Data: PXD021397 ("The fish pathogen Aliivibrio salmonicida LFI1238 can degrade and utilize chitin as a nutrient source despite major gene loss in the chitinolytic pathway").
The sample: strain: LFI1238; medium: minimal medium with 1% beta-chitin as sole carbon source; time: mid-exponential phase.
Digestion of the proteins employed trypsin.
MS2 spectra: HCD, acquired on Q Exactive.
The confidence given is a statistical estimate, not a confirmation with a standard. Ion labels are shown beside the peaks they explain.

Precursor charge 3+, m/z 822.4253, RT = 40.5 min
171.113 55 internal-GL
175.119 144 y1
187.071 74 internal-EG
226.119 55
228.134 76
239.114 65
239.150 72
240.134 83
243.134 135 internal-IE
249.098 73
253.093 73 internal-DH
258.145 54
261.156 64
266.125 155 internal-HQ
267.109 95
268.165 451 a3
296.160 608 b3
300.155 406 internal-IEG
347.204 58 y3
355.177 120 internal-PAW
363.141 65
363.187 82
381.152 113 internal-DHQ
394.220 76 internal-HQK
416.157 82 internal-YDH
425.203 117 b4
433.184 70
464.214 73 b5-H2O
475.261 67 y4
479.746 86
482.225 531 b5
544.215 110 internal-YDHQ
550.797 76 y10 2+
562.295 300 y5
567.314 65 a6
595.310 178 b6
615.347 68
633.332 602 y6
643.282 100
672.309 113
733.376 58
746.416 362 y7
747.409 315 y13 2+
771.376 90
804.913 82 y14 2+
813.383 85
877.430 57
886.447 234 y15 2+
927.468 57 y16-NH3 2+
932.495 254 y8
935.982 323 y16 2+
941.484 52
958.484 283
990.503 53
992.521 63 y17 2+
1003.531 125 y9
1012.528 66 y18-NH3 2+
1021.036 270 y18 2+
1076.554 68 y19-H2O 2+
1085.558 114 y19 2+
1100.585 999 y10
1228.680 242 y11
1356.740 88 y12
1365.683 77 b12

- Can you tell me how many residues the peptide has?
  It contains 22 residues.

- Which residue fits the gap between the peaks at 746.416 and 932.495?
  A gap of 186.079 fits tryptophan (W), residue mass 186.079.

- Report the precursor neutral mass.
  The value is 2464.254 Da, the product of (m/z − 1.00728) and 3.

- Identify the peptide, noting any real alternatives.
  1) (pyro)-QAIEGLVYDHQKPAWLASQATR (confidence 0.99)

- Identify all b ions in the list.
  b3, b4, b5, b6 and b12.

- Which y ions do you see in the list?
  y1, y3, y4, y5, y6, y7, y8, y9, y10, y11, y12, y13, y14, y15, y16, y17, y18 and y19.

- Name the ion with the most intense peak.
  The ion observed at m/z 1100.585 is y10. It represents the last 10 residues (PAWLASQATR), charge 1+.